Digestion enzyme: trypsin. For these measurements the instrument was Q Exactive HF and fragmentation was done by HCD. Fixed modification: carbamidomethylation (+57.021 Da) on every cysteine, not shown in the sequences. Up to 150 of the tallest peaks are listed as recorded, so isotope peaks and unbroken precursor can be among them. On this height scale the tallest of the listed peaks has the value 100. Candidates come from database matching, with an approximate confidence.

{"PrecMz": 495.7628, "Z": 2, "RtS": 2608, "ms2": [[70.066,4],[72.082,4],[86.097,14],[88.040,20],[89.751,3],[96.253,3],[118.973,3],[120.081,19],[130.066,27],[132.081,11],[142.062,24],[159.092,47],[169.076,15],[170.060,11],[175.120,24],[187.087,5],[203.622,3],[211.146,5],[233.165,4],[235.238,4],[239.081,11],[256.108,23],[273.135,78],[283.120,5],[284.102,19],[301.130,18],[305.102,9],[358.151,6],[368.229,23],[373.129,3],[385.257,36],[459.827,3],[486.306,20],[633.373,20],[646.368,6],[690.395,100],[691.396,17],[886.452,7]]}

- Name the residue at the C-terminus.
  The residue is arginine (R).

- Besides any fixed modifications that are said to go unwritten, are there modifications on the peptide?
  Modifications to report: none.

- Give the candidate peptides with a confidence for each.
  NWGFTPLR [99%]

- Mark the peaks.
  70.07	imm P
86.10	imm L/I
120.08	imm F
159.09	imm W
175.12	y1
211.15	internal PL
273.14	a2
283.12	b2-H2O
284.10	b2-NH3
301.13	b2
358.15	b3
368.23	y3-NH3
385.26	y3
486.31	y4
633.37	y5
690.40	y6
691.40	y6 13C

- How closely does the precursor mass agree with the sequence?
  The error is +2.8 ppm relative to the theoretical m/z of 495.7614.